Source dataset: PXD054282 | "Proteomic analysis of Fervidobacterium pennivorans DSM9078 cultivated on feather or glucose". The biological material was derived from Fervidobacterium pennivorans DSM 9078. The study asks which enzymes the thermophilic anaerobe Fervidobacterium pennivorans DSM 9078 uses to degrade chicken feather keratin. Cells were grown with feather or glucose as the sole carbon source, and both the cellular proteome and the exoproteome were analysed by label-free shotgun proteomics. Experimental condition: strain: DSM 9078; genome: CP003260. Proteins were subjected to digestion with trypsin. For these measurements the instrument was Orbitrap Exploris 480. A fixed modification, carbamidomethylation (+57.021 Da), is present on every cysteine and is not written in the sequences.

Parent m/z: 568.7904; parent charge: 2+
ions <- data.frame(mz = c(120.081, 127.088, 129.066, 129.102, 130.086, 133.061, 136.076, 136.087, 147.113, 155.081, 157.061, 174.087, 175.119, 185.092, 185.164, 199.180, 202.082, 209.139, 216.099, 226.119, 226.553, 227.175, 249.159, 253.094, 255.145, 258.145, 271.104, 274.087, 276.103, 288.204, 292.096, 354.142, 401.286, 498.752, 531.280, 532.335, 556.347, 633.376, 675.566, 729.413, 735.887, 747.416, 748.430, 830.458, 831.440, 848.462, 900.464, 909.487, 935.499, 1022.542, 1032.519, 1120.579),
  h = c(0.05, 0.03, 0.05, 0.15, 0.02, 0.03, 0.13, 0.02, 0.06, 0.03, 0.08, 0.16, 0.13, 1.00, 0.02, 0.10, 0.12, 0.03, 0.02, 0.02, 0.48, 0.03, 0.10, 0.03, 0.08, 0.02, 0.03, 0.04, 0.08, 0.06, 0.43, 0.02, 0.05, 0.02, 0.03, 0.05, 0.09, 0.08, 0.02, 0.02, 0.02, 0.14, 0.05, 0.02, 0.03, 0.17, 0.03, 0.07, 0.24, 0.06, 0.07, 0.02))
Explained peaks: 175.119 is y(1) +R | 288.204 is y(2) +I | 401.286 is y(3) +I | 532.335 is y(4) +M | 633.376 is y(5) +T | 747.416 is y(6) +N | 848.462 is y(7) +T | 935.499 is y(8) +S | 1022.542 is y(9) +S | 202.082 is b(2) +NS | 729.413 is y(6)-H2O | 830.458 is y(7)-H2O | 831.440 is y(7)-NH3 | 271.104 is b(3)-H2O | 174.087 is a(2)
Peptide matches:
1) NSSTNTMIIR 99%
Monoisotopic mass: 1135.5656 Da; Matched intensity: 27%; Bond coverage: 9 of 9; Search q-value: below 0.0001; Organism: Fervidobacterium pennivorans; Cleavage: one end was not made by the enzyme